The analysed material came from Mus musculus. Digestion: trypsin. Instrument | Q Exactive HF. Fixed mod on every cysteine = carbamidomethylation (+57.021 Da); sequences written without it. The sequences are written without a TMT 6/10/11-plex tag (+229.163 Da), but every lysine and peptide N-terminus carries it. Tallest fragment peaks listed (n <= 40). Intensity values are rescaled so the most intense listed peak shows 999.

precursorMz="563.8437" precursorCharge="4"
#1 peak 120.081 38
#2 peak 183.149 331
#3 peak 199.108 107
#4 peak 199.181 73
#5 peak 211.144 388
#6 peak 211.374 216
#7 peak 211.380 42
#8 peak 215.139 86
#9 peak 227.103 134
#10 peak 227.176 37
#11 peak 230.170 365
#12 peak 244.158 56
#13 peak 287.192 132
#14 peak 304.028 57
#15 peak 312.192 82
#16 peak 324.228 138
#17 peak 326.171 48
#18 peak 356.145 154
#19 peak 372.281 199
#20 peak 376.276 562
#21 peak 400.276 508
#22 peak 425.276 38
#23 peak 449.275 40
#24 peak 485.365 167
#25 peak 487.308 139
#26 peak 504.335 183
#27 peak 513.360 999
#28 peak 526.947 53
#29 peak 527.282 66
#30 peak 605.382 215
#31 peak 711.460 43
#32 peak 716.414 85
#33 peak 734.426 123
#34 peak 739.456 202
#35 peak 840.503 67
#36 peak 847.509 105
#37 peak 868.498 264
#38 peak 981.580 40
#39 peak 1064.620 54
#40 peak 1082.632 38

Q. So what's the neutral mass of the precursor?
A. 2251.346 Da, where the mass equals 4 times (m/z − 1.00728).

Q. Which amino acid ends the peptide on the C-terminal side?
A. Lysine [K].

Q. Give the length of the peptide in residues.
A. A total of 16 residues.

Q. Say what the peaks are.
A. 513.360 (b3), 376.276 (y1), 400.276 (b2), 211.144 (int(LP)), 230.170 (cleaved tag), 183.149 (int(LP-CO)), 868.498 (b6), 605.382 (y3), 739.456 (b5), 372.281 (a2), 504.335 (y2), 485.365 (a3), 356.145 (int(PEE)), 487.308 (y2-NH3), 324.228 (int(LLP)), 227.103 (int(PE)), 287.192 (b1), 734.426 (y4), 199.108 (int(TP)), 847.509 (y5), 215.139 (int(LT)), 716.414 (y4-H2O), 312.192 (int(LTP)), 199.181 (int(LL-CO)), 840.503 (a6), 244.158 (y2-NH3^2+), 1064.620 (b8-H2O), 711.460 (a5), 981.580 (b7), 1082.632 (b8), 425.276 (int(LTPL)), 227.176 (int(LL))

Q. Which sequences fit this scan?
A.
  GLLPEELTPLILETQK (0.99)